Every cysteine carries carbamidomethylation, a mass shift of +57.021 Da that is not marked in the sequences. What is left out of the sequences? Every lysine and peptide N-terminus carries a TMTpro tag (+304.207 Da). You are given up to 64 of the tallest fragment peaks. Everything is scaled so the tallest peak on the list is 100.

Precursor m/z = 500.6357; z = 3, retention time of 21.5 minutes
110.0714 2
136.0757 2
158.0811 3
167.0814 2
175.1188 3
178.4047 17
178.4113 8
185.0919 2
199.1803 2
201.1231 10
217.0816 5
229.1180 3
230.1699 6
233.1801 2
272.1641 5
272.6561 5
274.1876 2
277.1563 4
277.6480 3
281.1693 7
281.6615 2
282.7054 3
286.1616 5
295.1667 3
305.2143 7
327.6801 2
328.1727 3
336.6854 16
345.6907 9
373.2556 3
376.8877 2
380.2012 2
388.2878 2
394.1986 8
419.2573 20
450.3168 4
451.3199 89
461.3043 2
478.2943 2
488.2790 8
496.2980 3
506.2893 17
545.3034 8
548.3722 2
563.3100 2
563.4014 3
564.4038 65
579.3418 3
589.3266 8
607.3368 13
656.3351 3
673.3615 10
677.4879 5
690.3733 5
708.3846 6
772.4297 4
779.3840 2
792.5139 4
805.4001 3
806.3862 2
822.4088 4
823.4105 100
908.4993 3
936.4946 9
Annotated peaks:
451.3199 → y1 +K
564.4038 → y2 +L
282.7054 → y2++
677.4879 → y3 +I
792.5139 → y4 +D
419.2573 → b1 +N
506.2893 → b2 +S
607.3368 → b3 +T
708.3846 → b4 +T
823.4105 → b5 +D
936.4946 → b6 +I
488.2790 → b2-H2O
589.3266 → b3-H2O
690.3733 → b4-H2O
805.4001 → b5-H2O
806.3862 → b5-NH3
478.2943 → a2
579.3418 → a3
908.4993 → a6
201.1231 → int(DI-CO)
217.0816 → int(TD)
229.1180 → int(DI)
305.2143 → intact tag
Candidates, best first:
1) NSTTDILK [very high]
Modified residues: only the fixed ones | Elemental formula: C53[13C]14H116N12[15N]4O21 | Calculated mass: 1498.8852 Da | Matched intensity: 69% | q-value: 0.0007 | Protein match: Mitochondrial intermediate peptidase (MIPEP, Q99797) | Position in protein: 594-601 | Observed mass: 1498.885 Da | Stretches of unproven order: none

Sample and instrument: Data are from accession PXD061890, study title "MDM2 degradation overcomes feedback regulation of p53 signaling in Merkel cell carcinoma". Sample from Homo sapiens. Cleavage enzyme: trypsin. Acquisition: HCD on Orbitrap Fusion Lumos.